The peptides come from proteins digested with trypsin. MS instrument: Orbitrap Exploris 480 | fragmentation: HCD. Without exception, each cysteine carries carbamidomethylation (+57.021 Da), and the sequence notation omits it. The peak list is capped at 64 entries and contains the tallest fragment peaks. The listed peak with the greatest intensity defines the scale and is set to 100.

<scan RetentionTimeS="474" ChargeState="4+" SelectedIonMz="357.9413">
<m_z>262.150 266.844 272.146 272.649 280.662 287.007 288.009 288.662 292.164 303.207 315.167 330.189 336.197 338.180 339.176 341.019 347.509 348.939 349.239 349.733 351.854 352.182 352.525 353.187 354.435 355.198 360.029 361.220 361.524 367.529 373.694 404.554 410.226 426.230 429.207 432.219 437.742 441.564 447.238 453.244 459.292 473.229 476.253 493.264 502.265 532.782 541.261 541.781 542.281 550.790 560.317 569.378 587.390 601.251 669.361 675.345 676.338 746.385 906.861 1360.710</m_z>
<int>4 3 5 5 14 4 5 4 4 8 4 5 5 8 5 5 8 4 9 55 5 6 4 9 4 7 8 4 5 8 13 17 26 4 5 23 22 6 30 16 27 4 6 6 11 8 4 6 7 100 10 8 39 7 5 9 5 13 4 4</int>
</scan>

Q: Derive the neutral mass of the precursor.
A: Result 1427.736 Da; calc: (m/z − 1.00728) × 4.

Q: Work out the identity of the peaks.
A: 432.219 is y4, 560.317 is y5 +K, 280.662 is y5++, 675.345 is y6 +D, 338.180 is y6++, 746.385 is y7 +A, 373.694 is y7++, 437.742 is y8++ +K, 292.164 is y8+++, 502.265 is y9++ +E, 550.790 is y10++ +P, 367.529 is y10+++, 410.226 is y11+++ +K, 453.244 is y12+++ +E, 272.146 is y5-NH3++, 493.264 is y9-H2O++, 541.781 is y10-H2O++, 542.281 is y10-NH3++, 315.167 is internal KAD, 355.198 is internal EKP, 541.261 is internal PEKAD, 669.361 is internal PEKADK

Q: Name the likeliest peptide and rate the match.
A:
#1 AEKPEKADKGEAR (prob. 99%)

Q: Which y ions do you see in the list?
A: y4, y5, y6, y7, y8, y9, y10, y11 and y12.

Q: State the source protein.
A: DNA-binding protein (BHS09_13510, A0AAE6FZ77), residues 153 to 165 (not unique: other genes encoding it, 1).